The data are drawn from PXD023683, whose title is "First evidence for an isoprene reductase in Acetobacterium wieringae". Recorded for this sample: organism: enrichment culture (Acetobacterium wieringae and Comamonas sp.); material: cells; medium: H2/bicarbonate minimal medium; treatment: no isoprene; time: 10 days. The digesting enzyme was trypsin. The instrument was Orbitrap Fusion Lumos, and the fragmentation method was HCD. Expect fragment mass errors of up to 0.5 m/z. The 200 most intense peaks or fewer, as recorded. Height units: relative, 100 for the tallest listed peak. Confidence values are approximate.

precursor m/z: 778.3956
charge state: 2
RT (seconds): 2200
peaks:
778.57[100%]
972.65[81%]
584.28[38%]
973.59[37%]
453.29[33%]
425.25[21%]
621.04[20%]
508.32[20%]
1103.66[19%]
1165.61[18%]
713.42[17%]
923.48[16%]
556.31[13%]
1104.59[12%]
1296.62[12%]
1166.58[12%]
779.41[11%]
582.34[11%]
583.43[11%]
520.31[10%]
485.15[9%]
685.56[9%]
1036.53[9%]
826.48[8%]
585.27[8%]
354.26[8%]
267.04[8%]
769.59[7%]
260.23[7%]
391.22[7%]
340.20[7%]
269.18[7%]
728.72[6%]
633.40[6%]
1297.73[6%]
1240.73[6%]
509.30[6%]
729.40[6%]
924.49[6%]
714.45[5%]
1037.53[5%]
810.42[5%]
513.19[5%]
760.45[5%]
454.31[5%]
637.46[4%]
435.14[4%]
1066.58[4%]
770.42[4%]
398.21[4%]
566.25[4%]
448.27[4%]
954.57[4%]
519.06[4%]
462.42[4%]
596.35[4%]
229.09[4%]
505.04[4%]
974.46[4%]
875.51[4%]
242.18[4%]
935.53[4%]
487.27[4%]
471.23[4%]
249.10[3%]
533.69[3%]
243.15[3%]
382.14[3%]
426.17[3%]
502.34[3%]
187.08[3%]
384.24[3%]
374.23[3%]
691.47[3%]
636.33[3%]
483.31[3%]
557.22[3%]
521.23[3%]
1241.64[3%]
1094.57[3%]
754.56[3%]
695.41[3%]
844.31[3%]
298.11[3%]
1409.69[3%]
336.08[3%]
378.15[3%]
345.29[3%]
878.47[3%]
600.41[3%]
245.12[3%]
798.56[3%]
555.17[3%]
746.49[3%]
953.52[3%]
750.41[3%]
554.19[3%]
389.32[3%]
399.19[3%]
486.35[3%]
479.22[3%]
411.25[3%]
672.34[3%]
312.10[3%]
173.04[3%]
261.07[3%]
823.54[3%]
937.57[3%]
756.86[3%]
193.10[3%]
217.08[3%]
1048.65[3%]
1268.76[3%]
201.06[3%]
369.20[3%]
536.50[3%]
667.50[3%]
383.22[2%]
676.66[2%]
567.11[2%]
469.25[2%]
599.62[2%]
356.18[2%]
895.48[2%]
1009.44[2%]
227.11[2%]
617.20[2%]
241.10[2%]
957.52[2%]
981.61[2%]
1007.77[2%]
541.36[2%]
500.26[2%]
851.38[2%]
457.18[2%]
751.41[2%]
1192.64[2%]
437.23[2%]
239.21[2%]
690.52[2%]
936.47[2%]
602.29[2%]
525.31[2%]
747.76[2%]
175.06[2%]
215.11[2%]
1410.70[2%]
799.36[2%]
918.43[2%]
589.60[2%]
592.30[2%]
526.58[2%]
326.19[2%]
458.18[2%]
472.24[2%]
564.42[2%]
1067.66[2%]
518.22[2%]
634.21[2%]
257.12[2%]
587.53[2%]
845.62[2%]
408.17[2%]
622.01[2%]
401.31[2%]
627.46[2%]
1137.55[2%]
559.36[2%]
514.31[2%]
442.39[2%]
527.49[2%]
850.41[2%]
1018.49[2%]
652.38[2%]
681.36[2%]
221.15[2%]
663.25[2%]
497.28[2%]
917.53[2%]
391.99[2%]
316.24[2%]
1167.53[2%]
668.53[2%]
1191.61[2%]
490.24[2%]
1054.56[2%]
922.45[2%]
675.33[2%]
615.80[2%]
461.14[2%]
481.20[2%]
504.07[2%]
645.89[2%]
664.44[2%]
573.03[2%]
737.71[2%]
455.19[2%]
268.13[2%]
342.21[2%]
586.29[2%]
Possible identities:
* VSEHMPEIIEMIK [0.99]
Chemical formula: C68H114N16O21S2; Calculated mass: 1554.7786 Da; Matched intensity: 43%; Precursor neutral mass: 1554.777 Da
Peaks accounted for: 260.23 y2; 391.22 y3; 520.31 y4; 633.40 y5; 746.49 y6; 875.51 y7; 972.65 y8; 1103.66 y9; 1240.73 y10; 621.04 y10++; 685.56 y11++; 187.08 b2; 316.24 b3; 453.29 b4; 584.28 b5; 681.36 b6; 810.42 b7; 923.48 b8; 1036.53 b9; 1165.61 b10; 1296.62 b11; 1409.69 b12; 502.34 y4-H2O; 954.57 y8-H2O; 566.25 b5-H2O; 425.25 a4; 556.31 a5; 769.59 precursor-H2O++; 454.31 b4 M+1; 521.23 y4 M+1; 585.27 b5 M+1; 634.21 y5 M+1; 924.49 b8 M+1; 973.59 y8 M+1; 1037.53 b9 M+1; 1104.59 y9 M+1; 1166.58 b10 M+1; 1241.64 y10 M+1; 1297.73 b11 M+1; 1410.70 b12 M+1